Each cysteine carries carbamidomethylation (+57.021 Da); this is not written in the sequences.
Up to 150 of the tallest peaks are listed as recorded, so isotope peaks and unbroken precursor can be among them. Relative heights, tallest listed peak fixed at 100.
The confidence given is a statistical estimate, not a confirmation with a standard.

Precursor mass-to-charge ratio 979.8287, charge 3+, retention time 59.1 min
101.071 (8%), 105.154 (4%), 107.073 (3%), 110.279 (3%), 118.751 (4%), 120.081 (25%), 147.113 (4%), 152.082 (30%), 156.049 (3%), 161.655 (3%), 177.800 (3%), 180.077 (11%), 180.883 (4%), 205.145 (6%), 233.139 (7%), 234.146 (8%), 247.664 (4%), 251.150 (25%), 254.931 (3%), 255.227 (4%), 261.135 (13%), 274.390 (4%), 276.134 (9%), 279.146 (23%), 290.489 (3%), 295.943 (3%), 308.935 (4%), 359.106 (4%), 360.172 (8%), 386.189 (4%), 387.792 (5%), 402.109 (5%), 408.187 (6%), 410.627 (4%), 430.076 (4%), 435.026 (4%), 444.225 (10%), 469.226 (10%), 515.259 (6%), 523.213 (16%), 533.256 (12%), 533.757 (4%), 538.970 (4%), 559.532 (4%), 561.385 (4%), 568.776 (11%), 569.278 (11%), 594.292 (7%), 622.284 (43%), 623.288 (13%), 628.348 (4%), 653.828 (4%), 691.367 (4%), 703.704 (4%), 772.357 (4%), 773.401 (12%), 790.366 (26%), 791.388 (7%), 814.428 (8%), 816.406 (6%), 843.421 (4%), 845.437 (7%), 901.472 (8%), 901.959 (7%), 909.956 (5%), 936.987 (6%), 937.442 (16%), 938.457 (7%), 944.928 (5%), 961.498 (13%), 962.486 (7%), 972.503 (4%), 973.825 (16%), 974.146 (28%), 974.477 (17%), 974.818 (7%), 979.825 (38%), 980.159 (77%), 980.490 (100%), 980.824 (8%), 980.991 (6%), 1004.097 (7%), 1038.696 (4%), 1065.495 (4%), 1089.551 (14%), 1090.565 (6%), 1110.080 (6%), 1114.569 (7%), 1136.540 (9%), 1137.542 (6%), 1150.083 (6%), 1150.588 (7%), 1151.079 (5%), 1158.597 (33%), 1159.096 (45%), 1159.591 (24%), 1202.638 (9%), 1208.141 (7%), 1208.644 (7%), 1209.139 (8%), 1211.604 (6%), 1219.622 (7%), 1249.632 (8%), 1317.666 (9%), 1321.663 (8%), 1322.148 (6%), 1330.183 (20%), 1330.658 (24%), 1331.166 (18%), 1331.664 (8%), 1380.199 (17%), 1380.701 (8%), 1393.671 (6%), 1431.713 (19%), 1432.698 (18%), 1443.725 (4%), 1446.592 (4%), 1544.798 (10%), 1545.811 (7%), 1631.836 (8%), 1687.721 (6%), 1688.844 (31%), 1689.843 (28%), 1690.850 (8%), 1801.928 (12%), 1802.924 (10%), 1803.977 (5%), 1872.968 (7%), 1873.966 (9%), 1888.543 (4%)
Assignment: (ac)-HVEDVPAFQALGSLNDLQFFRYNSK
Match probability: 99%
Runners-up: nothing close
PTMs: acetylation on the N-terminus
Calculated mass: 2936.4457 Da
Precursor error: +6.3 ppm
Precursor neutral mass: 2936.464 Da
Residues the ladder does not order: F20-N23
Fragment annotation: Q immonium at 101.071; F immonium at 120.081; y1 at 147.113; a1 at 152.082; b1 at 180.077; y2 at 234.146; a2 at 251.150; b2-H2O at 261.135; FQ internal at 276.134; b2 at 279.146; b6²⁺ at 360.172; b3 at 408.187; PAFQ internal at 444.225; b8²⁺ at 469.226; b4 at 523.213; b9²⁺ at 533.256; b9²⁺ isotope at 533.757; b10²⁺ at 568.776; b10²⁺ isotope at 569.278; a5 at 594.292; b5 at 622.284; b5 isotope at 623.288; PAFQAL internal at 628.348; b12²⁺ at 653.828; b7-H2O at 772.357; b7 at 790.366; y6 at 814.428; y13²⁺ at 816.406; y15²⁺ at 901.472; y16²⁺ at 936.987; b8 at 937.442; y7 at 961.498; precursor-H2O³⁺ at 973.825; precursor-NH3³⁺ at 974.146; precursor-NH3³⁺ isotope at 974.477; precursor-NH3³⁺ 2nd isotope at 974.818; precursor³⁺ at 979.825; precursor³⁺ isotope at 980.159; precursor³⁺ 2nd isotope at 980.490; precursor³⁺ 3rd isotope at 980.824; b9 at 1065.495; y8 at 1089.551; y19²⁺ at 1110.080; b10 at 1136.540; b10 isotope at 1137.542; y20-NH3²⁺ at 1150.083; y20-NH3²⁺ isotope at 1150.588; y20²⁺ at 1158.597; y20²⁺ isotope at 1159.096; y20²⁺ 2nd isotope at 1159.591; y9 at 1202.638; y21²⁺ at 1208.141; y21²⁺ isotope at 1208.644; y21²⁺ 2nd isotope at 1209.139; b11 at 1249.632; y10 at 1317.666; y23-NH3²⁺ at 1321.663; y23²⁺ at 1330.183; b13 at 1393.671; y11 at 1431.713; y12 at 1544.798; y12 isotope at 1545.811; y13 at 1631.836; y14 at 1688.844; y14 isotope at 1689.843; y14 2nd isotope at 1690.850; y15 at 1801.928; y15 isotope at 1802.924; y16 at 1872.968; y16 isotope at 1873.966

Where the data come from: Taxonomy: Homo sapiens. For digestion, trypsin was used. Fragmentation used: HCD.